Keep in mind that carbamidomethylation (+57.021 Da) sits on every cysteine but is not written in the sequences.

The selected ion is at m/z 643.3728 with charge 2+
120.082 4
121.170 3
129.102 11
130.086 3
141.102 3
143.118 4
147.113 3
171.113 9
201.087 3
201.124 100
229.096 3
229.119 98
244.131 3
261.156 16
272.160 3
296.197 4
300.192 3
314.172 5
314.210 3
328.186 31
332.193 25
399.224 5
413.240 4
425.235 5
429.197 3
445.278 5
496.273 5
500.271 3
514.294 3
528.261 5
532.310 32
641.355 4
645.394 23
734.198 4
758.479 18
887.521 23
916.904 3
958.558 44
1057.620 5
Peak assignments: 147.113: y1 +K | 758.479: y7 | 887.521: y8 +E | 1057.620: y10 +GL | 229.119: b2 +VE | 399.224: b4 +GL | 528.261: b5 +E | 129.102: y1-H2O | 130.086: y1-NH3 | 201.124: a2 | 500.271: a5 | 143.118: int(GL-CO) | 171.113: int(GL) | 201.087: int(EA) | 314.172: int(LEA) | 413.240: int(EALV) | 429.197: int(EGLE)
Best candidate: VEGLEALVNLTK (confidence 80%); or VEGLELAVNLTK (confidence 10%)
Two adjacent residues could be the other way round.
Measured neutral mass: 1284.731 Da

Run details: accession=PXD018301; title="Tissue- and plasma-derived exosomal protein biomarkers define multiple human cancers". Species listed for the study: Homo sapiens and Mus musculus. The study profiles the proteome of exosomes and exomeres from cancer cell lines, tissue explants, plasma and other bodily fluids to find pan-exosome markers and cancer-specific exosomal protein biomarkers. Protein digestion was performed with trypsin. The fragmentation method was HCD.